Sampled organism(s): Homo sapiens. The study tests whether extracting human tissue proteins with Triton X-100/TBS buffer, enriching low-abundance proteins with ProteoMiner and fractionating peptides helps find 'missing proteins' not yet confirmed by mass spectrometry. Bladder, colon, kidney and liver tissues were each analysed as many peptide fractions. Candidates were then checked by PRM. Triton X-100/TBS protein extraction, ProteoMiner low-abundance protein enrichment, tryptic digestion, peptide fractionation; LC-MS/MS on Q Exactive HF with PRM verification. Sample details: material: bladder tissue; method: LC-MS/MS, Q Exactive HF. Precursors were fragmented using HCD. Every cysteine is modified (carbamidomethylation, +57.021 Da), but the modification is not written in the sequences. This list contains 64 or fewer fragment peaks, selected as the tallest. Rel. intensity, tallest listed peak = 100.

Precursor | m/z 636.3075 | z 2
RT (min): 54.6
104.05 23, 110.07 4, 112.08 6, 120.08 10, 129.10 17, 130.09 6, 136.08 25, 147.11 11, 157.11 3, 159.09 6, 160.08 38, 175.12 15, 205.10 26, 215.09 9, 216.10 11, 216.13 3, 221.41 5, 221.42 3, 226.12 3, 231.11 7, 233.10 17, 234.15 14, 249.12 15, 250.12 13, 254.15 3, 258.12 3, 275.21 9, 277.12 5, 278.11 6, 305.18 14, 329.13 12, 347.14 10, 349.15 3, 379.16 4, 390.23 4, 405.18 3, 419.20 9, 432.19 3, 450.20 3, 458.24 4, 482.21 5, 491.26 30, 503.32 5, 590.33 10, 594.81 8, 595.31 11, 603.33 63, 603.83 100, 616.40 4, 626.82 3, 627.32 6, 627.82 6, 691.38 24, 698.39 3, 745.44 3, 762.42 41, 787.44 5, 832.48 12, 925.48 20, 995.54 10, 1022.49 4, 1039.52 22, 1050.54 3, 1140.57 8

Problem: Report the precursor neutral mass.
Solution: 1270.600 Da, found by subtracting 1.00728 from the m/z and multiplying the difference by 2.

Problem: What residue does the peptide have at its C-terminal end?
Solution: Lysine (K).

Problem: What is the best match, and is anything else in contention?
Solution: MTNYATVWASK (0.99)

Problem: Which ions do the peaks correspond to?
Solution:
immonium M	104.05
y1-H2O	129.10
y1-NH3	130.09
immonium Y	136.08
y1	147.11
immonium W	159.09
a2	205.10
b2-H2O	215.09
internal TN	216.10
y2-H2O	216.13
b2	233.10
y2	234.15
internal NY-CO	250.12
internal WA	258.12
internal NY	278.11
y3	305.18
b3-H2O	329.13
b3	347.14
internal NYA	349.15
internal TNY	379.16
internal TNYA	450.20
internal ATVW	458.24
y4	491.26
y5	590.33
y6	691.38
y7	762.42
y8	925.48
y9-NH3	1022.49
y9	1039.52
y10	1140.57

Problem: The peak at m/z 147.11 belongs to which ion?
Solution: m/z 147.11 represents y1, namely the last residue (K), charge 1+.

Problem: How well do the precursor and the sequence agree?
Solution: Error -0.9 ppm vs. calculated m/z 636.3081.

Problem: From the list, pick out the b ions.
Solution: b2 and b3.

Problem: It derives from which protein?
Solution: ATP-dependent RNA helicase A (DHX9, Q08211), residues 745 to 755.